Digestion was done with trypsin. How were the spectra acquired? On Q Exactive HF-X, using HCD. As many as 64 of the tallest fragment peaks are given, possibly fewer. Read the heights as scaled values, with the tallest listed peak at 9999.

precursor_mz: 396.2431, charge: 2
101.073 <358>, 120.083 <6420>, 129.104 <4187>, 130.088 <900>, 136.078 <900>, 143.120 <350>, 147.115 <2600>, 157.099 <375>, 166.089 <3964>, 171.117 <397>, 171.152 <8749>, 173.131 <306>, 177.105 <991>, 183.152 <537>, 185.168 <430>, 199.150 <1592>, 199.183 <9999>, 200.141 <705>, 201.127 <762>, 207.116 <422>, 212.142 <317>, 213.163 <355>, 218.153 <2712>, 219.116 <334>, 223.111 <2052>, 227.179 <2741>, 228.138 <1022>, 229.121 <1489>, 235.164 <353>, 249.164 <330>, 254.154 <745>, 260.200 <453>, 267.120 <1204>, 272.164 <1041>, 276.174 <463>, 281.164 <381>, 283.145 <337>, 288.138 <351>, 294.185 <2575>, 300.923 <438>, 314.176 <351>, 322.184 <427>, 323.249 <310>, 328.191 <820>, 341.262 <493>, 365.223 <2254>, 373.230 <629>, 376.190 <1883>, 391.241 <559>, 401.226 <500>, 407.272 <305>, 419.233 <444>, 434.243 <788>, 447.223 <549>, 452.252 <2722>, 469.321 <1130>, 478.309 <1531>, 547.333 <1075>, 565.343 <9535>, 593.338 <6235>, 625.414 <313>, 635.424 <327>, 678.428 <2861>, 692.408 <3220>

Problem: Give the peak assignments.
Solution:
- 147.115: y1
- 218.153: y2
- 365.223: y3
- 478.309: y4
- 593.338: y5
- 692.408: y6
- 199.150: b2
- 314.176: b3
- 129.104: y1-18
- 130.088: y1-17
- 200.141: y2-18
- 201.127: y2-17
- 171.152: a2
- 328.191: internal VDL
- 376.190: internal DLF
- 120.083: imm F

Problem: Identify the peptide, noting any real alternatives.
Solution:
#1 VVDLFAK (very high, 99%)

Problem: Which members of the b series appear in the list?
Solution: b2 and b3.